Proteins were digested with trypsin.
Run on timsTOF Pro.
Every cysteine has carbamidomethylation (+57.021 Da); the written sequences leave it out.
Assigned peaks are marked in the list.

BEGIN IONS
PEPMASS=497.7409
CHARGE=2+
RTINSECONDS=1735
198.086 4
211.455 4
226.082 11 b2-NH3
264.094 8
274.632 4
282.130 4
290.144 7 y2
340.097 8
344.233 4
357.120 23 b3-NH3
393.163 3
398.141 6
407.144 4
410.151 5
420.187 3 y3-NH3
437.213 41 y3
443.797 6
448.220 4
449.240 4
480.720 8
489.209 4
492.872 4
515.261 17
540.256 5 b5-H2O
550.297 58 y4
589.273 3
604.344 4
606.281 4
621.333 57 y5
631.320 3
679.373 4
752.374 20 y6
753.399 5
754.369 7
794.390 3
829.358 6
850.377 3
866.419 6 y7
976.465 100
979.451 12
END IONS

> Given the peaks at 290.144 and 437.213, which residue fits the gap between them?
The peaks are 147.069 apart, matching phenylalanine (F) with residue mass 147.068.

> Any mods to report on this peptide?
Modifications to report: none.

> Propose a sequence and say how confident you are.
QNMALFDR (99%)

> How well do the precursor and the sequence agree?
From the calculated m/z, 497.7424, an error of -3.0 ppm follows.